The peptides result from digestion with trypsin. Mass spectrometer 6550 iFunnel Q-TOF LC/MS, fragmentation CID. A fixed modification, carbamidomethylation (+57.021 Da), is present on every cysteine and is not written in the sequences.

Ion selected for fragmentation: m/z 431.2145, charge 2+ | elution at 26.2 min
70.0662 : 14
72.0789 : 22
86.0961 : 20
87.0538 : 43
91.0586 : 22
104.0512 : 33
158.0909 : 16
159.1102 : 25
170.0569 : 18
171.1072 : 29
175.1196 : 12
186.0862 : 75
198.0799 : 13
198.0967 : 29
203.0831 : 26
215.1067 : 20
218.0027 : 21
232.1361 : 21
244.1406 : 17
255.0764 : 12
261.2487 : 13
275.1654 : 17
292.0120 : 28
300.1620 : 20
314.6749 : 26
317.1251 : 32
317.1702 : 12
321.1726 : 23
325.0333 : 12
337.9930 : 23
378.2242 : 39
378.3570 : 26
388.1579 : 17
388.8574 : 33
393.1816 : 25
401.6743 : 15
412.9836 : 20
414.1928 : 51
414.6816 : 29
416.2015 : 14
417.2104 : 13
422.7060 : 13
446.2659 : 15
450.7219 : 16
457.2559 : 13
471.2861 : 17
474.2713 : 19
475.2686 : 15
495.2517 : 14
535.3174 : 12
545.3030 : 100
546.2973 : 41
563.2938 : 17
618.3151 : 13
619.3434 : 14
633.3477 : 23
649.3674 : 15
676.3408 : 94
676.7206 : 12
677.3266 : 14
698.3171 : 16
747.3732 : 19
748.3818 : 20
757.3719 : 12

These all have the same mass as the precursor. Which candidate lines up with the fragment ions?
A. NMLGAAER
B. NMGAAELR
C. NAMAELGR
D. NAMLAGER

C, namely NAMAELGR. Totals of matched b and y ions: 3 for A, 2 for B, 9 for C and 6 for D.

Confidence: 0.99
Fragment matches: 545.3030 y5, 676.3408 y6, 186.0862 b2, 87.0538 a1, 104.0512 imm(M), 317.1251 b3, 232.1361 y2, 86.0961 imm(L/I), 474.2713 y4, 747.3732 y7, 388.1579 b4, 158.0909 a2, 422.7060 parent-NH3++, 175.1196 y1